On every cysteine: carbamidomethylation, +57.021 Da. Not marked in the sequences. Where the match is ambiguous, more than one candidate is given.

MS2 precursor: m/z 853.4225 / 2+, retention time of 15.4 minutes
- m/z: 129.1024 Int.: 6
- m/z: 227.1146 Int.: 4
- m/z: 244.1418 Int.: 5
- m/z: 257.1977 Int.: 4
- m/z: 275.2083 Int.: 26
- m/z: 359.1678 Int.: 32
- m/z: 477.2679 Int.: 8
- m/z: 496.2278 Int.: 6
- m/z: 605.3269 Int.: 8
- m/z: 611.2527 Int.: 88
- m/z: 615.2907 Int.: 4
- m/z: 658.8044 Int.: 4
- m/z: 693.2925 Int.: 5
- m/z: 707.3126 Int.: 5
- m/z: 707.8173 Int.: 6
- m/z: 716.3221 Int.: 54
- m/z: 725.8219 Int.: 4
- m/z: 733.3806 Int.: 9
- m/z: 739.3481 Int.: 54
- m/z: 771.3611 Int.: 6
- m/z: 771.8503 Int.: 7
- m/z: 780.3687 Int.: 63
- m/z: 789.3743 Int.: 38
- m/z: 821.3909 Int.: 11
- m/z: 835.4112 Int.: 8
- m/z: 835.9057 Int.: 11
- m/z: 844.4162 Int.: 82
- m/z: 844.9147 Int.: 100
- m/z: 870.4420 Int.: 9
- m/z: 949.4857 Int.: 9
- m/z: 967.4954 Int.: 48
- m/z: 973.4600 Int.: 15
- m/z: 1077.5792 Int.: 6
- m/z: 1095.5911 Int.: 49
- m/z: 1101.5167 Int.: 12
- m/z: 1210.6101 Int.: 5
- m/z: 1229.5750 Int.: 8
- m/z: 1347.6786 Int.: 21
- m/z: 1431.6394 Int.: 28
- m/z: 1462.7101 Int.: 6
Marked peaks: 275.2083 (y2), 477.2679 (y4), 605.3269 (y5), 733.3806 (y6), 870.4420 (y7), 967.4954 (y8), 1095.5911 (y9), 1210.6101 (y10), 1347.6786 (y11), 1462.7101 (y12), 244.1418 (b2), 359.1678 (b3), 496.2278 (b4), 611.2527 (b5), 739.3481 (b6), 973.4600 (b8), 1101.5167 (b9), 1229.5750 (b10), 615.2907 (b10^2+), 658.8044 (b11^2+), 1431.6394 (b12), 716.3221 (b12^2+), 780.3687 (b13^2+), 129.1024 (y1-18), 257.1977 (y2-18), 949.4857 (y8-18), 1077.5792 (y9-18), 227.1146 (b2-17), 707.3126 (b12-18^2+), 707.8173 (b12-17^2+), 771.3611 (b13-18^2+), 771.8503 (b13-17^2+), 844.4162 (p-18^2+), 844.9147 (p-17^2+), 693.2925 (int. PHQQSD)
Suggested sequence: SRDHDKPHQQSDKK
Match probability: 0.99
Chemical formula: C69H112N26O25
Calculated mass: 1704.8292 Da
Precursor mass error: +0.7 ppm
Matched intensity: 92%
Organism: Homo sapiens
Observed mass: 1704.830 Da
Residues whose order the peaks leave open: S1-R2

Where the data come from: The sample analysed here came from Homo sapiens. Digestion was done with trypsin. Acquisition details: instrument Q Exactive HF, fragmentation HCD.